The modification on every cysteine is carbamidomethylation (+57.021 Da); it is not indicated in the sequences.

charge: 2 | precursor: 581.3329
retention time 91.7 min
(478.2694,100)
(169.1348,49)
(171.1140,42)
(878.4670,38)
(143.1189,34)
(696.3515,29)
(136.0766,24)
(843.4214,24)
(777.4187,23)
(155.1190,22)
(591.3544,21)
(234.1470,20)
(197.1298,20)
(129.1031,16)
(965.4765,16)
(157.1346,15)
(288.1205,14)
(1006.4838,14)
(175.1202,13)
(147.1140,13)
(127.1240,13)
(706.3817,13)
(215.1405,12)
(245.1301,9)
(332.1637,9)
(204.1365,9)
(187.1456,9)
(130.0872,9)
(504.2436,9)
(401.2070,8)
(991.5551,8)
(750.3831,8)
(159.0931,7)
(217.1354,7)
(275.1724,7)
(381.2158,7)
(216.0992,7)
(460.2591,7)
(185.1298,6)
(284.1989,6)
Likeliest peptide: VAITADIPFSK
P(correct): 99%
Other contenders: nothing close
Mods: none | Formula: C54H88N12O16 | Mass error: +6.1 ppm | Share of listed intensity explained: 65% | Cleavages seen: 9 of 10 | Protein's organism: Bombyx mori | Observed mass: 1160.651 Da
What each peak is: 478.27 [y4]; 171.11 [b2]; 878.47 [y8]; 143.12 [a2]; 777.42 [y7]; 591.35 [y5]; 234.15 [y2]; 197.13 [int IT-18]; 129.10 [y1-18]; 157.13 [int AI-28]; 288.12 [int TAD]; 147.11 [y1]; 706.38 [y6]; 215.14 [int IT]; 245.13 [int PF]; 332.16 [int PFS]; 187.15 [int IT-28]; 130.09 [y1-17]; 401.21 [int ITAD]; 991.56 [y9]; 217.14 [int PF-28]; 381.22 [y3]; 460.26 [y4-18]; 185.13 [int AI]; 284.20 [b3]

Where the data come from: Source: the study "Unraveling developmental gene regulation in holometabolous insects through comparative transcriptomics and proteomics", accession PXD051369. The sample analysed here came from Bombyx mori. Protease for the digest: trypsin. Setup: Orbitrap Exploris 480, HCD.